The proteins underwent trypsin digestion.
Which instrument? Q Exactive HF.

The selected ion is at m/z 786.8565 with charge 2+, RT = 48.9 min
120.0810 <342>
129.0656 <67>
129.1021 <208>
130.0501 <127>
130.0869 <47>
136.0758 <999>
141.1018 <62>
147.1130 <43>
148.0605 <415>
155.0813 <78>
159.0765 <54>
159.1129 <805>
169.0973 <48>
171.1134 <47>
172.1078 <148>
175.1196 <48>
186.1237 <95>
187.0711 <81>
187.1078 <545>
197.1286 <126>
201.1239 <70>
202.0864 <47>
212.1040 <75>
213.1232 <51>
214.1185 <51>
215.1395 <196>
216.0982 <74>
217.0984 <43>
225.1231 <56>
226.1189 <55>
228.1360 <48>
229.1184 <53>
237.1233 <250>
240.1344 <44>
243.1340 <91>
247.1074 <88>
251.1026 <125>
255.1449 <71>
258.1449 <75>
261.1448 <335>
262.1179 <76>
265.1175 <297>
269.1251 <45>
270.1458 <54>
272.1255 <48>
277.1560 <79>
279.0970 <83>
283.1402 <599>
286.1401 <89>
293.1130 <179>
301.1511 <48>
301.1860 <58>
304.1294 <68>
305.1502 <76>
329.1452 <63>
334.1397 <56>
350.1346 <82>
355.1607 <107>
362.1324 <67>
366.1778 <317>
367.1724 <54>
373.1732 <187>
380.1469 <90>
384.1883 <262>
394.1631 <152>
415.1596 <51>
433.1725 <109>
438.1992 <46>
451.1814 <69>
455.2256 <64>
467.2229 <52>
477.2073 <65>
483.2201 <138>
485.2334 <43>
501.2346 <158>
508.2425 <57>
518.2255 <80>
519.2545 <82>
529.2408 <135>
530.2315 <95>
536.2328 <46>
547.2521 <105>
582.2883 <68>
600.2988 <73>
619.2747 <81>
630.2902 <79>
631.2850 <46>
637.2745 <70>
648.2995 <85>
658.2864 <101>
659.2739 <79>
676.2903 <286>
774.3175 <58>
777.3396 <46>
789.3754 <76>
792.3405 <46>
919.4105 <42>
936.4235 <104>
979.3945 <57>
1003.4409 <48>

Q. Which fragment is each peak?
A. {"y1": 148.0605, "y2": 261.1448, "y8": 936.4235, "b2": 187.1078, "b3": 258.1449, "b4": 373.1732, "b5": 536.2328, "b6": 637.2745, "b9": 919.4105, "y1-H2O": 130.0501, "y2-H2O": 243.1340, "b2-H2O": 169.0973, "b3-H2O": 240.1344, "b4-H2O": 355.1607, "b5-H2O": 518.2255, "b6-H2O": 619.2747, "b10-NH3": 1003.4409, "a2": 159.1129, "a5": 508.2425, "int(PGQ)": 283.1402, "int(VAD)": 286.1401, "int(ADY)": 350.1346, "int(DYT-H2O)": 362.1324, "int(DYT)": 380.1469, "int(TPGQ)": 384.1883, "int(TYE)": 394.1631, "int(ADYT)": 451.1814, "int(PGQTY)": 547.2521, "int(PGQTYE)": 676.2903, "Y immonium": 136.0758}

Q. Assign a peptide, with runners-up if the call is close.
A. SVADYTPGQTYELE, confident, 99%